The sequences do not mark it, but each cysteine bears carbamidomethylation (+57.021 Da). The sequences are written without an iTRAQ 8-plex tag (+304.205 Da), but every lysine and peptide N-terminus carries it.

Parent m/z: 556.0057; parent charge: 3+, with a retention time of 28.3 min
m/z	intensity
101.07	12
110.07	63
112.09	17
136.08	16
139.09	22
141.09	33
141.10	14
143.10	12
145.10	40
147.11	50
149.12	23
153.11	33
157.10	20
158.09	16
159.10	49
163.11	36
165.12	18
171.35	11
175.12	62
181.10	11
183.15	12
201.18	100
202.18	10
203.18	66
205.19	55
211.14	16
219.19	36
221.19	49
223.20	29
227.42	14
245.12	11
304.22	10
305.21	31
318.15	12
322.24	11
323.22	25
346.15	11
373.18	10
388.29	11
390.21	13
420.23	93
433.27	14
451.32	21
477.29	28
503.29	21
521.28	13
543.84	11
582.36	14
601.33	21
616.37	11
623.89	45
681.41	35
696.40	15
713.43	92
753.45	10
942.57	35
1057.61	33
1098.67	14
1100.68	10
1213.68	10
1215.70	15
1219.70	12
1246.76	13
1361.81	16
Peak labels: y1 +R 175.12, y3 +QS 390.21, y4 +L 503.29, y5 +L 616.37, y6 +P 713.43, y8 +TK 1246.76, y8^2 623.89, b1 +N[+0.9840] 420.23, b2 +T 521.28, b3^2 +K 477.29, b5^2 +PL 582.36, y1-NH3 158.09, y2-NH3 245.12, y3-NH3 373.18, y6-NH3 696.40, Q immonium 101.07, R-NH3 immonium 112.09, cleaved tag 305.21
Shortlist:
- N[+0.9840]TKPLLQSR (confidence 99%)
Modified residues: deamidation on N1
Mass error: -4.9 ppm
Explained intensity: 31%
Cleavages seen: 7 of 8
Precursor neutral mass: 1664.995 Da
Order not fixed by the main ion series: Q7-S8

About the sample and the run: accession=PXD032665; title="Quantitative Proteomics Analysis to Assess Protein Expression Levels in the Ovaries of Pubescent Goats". The material is from Capra hircus. Sample conditions: strain: Anhui white goat; material: ovary; itraq mix: prepubertal and pubertal ovaries. The digesting enzyme was trypsin. For these measurements the instrument was Q Exactive HF.